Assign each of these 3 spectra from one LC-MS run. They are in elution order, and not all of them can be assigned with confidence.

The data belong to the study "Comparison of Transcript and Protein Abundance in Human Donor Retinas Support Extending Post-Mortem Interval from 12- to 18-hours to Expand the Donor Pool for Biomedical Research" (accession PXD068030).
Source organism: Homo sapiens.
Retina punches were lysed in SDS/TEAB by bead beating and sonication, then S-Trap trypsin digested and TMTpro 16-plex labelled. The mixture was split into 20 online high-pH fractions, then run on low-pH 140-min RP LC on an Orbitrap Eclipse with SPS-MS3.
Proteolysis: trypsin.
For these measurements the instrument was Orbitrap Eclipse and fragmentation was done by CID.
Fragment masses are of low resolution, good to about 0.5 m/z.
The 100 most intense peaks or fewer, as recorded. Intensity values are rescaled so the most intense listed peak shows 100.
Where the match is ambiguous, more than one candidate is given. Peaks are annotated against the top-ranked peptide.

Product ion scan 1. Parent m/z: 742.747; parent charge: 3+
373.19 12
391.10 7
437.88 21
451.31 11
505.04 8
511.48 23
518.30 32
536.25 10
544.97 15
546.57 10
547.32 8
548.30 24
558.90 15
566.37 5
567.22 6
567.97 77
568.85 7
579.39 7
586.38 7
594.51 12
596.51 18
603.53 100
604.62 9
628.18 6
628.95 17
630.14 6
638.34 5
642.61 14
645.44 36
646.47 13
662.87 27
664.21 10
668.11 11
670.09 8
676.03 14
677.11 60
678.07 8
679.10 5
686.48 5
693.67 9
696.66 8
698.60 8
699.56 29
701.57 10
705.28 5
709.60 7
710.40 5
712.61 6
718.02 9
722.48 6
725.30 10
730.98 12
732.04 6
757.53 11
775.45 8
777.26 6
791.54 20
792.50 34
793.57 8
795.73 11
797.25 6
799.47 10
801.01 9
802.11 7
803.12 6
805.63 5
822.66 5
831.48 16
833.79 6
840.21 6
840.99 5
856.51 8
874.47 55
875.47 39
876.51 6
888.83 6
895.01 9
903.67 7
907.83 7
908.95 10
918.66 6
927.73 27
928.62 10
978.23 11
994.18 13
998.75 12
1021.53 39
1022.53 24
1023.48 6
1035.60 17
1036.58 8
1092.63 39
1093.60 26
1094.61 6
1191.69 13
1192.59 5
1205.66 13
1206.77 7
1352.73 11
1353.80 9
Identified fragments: 373.19 = y3+, 437.88 = y7++, 511.48 = y8++, 518.30 = a3+ or y4-H2O+, 536.25 = y4+, 558.90 = b8-H2O++, 567.97 = b8++, 594.51 = b9-H2O++, 596.51 = y10++, 603.53 = b9++, 645.44 = b4+, 646.47 = b4+ isotope, 664.21 = y5+, 668.11 = b10-H2O++, 677.11 = b10++, 718.02 = y12++, 791.54 = y13++, 792.50 = b5+, 793.57 = b5+ isotope, 856.51 = y7-H2O+, 874.47 = y7+, 875.47 = y7+ isotope, 927.73 = b14++, 978.23 = b15++, 1021.53 = y8+, 1022.53 = y8+ isotope, 1035.60 = b7+, 1036.58 = b7+ isotope, 1092.63 = y9+, 1093.60 = y9+ isotope, 1191.69 = y10+, 1192.59 = y10+ isotope, 1205.66 = b9+, 1206.77 = b9+ isotope, 1352.73 = b10+, 1353.80 = b10+ isotope
Call: (+304.21)-LGAVFN(+0.98)QVAFPLQYTPR
ID confidence: fair, 80%
Lower-ranked matches: (+304.21)-LGAVFNQ(+0.98)VAFPLQYTPR - speculative, 15%

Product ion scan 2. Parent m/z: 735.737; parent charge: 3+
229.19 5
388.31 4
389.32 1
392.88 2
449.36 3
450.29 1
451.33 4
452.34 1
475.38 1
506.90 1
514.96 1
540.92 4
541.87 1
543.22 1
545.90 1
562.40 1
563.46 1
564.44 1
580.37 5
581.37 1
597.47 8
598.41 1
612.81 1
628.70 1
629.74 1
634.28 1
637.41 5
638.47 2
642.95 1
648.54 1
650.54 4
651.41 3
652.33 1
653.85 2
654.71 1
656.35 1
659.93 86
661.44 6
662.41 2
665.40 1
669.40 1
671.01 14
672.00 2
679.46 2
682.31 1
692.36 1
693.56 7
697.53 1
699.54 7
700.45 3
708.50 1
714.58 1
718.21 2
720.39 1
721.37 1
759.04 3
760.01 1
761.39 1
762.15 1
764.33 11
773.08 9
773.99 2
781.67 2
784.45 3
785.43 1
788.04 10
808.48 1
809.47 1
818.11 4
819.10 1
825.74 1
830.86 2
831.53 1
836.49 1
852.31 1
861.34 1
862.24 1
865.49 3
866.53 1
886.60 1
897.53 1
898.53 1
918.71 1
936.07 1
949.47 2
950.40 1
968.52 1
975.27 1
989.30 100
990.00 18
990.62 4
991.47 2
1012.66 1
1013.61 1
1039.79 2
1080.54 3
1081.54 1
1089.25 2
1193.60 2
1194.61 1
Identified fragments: 229.19 = y2+, 540.92 = b7++, 597.47 = b8++, 659.93 = b12+++, 661.44 = y3+, 662.41 = y3+ isotope, 671.01 = b9++, 699.54 = b10++, 764.33 = b11-H2O++ or b11-NH3++, 773.08 = b11++, 865.49 = y5+, 866.53 = y5+ isotope, 949.47 = b6+, 950.40 = b6+ isotope, 989.30 = b12++, 1080.54 = b7+, 1081.54 = b7+ isotope
Call: (+304.21)-FDDPGLMLM(+15.99)GFK(+304.21)PL
ID confidence: firm, 99%
Molecular formula: C90[13C]14H163N17[15N]4O26S2 | Termini: one end was not made by the enzyme | Residues whose order the peaks leave open: F1-L6, P13-L14

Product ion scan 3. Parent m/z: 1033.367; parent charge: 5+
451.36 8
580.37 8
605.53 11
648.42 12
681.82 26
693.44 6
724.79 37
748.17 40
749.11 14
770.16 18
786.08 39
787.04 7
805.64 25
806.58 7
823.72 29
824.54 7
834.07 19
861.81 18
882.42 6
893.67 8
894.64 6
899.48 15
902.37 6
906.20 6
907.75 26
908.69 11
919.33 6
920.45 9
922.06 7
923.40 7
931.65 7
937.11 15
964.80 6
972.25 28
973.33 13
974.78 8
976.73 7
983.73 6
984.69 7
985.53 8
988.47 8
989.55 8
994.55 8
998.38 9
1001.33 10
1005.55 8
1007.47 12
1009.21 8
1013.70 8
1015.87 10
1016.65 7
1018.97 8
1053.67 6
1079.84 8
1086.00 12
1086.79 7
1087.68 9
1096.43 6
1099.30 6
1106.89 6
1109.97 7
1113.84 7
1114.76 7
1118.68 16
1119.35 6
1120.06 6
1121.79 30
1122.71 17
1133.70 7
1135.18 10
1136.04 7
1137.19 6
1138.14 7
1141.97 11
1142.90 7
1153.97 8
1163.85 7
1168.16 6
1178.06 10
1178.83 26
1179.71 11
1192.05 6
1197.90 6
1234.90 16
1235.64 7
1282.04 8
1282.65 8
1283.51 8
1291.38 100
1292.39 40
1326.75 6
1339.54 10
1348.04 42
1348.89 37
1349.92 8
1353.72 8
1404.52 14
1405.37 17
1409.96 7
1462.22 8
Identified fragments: 451.36 = y1+, 580.37 = y2+, 693.44 = y3+, 770.16 = b11++, 805.64 = b12++, 834.07 = b13++, 907.75 = b14++, 972.25 = b15++, 1086.00 = b17++, 1121.79 = b18++, 1178.06 = b19++, 1234.90 = b20++, 1348.04 = y19++, 1404.52 = y20++
Call: (+304.21)-LNLIHSEISNLAGFEVEAIINPTNADIDLK(+304.21)DDLGNTLEK(+304.21) selected as M+1
ID confidence: speculative, 30%
Lower-ranked matches: (+304.21)-LNLIHSEISNLAGFEVEAIINPTNADIDLK(+304.21)DDLGN(+0.98)TLEK(+304.21) - speculative, 30%; (+304.21)-LNLIHSEISNLAGFEVEAIINPTN(+0.98)ADIDLK(+304.21)DDLGNTLEK(+304.21) - speculative, 10%; (+304.21)-LNLIHSEISNLAGFEVEAIIN(+0.98)PTNADIDLK(+304.21)DDLGNTLEK(+304.21) - speculative, 5%